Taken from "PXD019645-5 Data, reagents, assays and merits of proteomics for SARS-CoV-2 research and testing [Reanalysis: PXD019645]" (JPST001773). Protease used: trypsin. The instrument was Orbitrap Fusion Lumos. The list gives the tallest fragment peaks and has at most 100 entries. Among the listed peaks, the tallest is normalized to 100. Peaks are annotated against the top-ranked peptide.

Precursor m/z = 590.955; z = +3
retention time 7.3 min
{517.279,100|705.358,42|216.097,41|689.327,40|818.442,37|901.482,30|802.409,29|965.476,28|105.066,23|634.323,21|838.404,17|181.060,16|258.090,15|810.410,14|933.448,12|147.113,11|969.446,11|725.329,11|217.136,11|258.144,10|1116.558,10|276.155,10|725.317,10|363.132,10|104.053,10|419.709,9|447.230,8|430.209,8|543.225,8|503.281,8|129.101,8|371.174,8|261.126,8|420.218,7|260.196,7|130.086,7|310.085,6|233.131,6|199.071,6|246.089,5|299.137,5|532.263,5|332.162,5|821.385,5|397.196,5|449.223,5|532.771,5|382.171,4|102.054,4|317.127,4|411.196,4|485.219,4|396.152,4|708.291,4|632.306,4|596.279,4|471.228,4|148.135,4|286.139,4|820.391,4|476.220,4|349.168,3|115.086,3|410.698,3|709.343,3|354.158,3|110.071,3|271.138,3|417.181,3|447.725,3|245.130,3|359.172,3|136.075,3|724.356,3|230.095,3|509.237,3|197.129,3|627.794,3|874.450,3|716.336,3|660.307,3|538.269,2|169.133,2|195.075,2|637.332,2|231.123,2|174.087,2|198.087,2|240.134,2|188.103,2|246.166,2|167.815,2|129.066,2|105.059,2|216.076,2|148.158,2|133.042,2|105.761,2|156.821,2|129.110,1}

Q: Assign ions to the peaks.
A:
y1: 147.113
y2: 260.196
y4: 517.279
y5: 632.306
y6: 689.327
y7: 802.409
y8: 933.448
b5: 596.279
b6: 725.317
b7: 838.404
b7 2+: 419.709
b8: 969.446
b8 2+: 485.219
b11 2+: 627.794
y1-H2O: 129.101
y1-NH3: 130.086
b4-H2O: 449.223
b6-NH3: 708.291
b6-H2O 2+: 354.158
b7-H2O: 820.391
b7-NH3: 821.385
b7-H2O 2+: 410.698
b7-NH3 2+: 411.196
b8-H2O 2+: 476.220
a2: 174.087
a7: 810.410
internal-LGD: 286.139
internal-PC(cam)L: 371.174
internal-HEE: 396.152
internal-MLGD: 417.181
internal-HEEL: 509.237
imm. E: 102.054
imm. M: 104.053
imm. H: 110.071
imm. C(cam): 133.042

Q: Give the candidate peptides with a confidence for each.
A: NSKHEELMLGDPC(cam)LK [firm, 99%]

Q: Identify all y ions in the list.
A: y1, y2, y4, y5, y6, y7 and y8.

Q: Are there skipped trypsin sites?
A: Yes; the enzyme missed 1, after K3.

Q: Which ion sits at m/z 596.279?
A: m/z 596.279 is assigned as b5, that is, the first 5 residues (NSKHE), charge 1+.